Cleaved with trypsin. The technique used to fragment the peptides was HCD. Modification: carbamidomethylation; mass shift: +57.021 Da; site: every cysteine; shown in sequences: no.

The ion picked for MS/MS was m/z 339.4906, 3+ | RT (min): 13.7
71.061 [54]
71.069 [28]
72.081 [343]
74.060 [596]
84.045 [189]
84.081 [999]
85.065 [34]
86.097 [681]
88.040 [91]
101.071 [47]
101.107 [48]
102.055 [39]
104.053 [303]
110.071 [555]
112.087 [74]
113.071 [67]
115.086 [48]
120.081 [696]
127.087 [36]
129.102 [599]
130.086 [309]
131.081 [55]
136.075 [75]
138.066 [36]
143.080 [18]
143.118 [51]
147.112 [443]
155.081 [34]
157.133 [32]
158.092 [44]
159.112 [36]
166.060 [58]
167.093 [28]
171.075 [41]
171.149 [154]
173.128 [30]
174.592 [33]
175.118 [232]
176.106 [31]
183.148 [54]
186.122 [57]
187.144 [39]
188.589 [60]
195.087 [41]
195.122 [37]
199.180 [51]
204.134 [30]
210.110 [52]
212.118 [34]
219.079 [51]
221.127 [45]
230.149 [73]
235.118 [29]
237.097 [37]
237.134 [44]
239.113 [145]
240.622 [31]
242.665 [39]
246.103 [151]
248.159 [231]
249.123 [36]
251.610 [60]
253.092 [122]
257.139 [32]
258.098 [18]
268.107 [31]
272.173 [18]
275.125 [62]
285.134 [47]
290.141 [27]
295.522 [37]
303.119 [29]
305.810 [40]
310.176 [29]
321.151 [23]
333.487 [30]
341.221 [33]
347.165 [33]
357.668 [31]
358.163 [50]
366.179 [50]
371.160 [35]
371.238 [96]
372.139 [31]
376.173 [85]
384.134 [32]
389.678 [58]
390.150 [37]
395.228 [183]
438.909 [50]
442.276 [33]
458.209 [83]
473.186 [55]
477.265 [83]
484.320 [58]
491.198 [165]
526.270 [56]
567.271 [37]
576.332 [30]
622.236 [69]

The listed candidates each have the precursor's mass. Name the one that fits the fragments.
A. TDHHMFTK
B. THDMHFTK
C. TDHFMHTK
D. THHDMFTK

Option D: THHDMFTK.

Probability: 99%
Interpreted peaks:
mz,ion
147.11,y(1)
74.06,y(1)++
248.16,y(2)
395.23,y(3)
526.27,y(4)
321.15,y(5)++
389.68,y(6)++
458.21,y(7)++
305.81,y(7)+++
239.11,b(2)
376.17,b(3)
188.59,b(3)++
491.20,b(4)
246.10,b(4)++
622.24,b(5)
129.10,y(1)-H2O
130.09,y(1)-NH3
230.15,y(2)-H2O
358.16,b(3)-H2O
473.19,b(4)-H2O
237.10,b(4)-H2O++
333.49,precursor-H2O+++
221.13,internal FT-CO
249.12,internal FT
253.09,internal HD
275.13,internal HH
384.13,internal HDM
390.15,internal HHD
84.08,Imm-K-NH3
88.04,Imm-D
101.11,Imm-K
104.05,Imm-M
110.07,Imm-H
120.08,Imm-F